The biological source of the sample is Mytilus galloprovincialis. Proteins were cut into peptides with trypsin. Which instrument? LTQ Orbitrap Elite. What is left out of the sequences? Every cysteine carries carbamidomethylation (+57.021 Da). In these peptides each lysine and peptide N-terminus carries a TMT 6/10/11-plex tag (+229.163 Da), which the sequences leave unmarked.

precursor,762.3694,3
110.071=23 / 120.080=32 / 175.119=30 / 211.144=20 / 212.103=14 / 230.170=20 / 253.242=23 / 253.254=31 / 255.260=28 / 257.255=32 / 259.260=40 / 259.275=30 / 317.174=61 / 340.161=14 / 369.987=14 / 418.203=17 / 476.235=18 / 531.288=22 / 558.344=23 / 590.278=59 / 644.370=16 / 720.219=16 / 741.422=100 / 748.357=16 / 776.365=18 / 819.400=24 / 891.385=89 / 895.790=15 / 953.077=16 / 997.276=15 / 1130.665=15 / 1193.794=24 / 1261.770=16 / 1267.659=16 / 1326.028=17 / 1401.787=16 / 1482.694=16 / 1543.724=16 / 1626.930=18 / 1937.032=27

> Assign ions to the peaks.
y1 = 175.12 | intact tag = 230.17 | int(PNQ) = 340.16 | y3 = 418.20 | b2 = 476.24 | y4 = 531.29 | b3 = 590.28 | y5 = 644.37 | y6 = 741.42 | a4 = 748.36 | b4 = 776.37 | b5 = 891.39

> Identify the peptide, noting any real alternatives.
- DMNWDPNQWQPLIQDR, probability 0.99

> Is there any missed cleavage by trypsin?
None.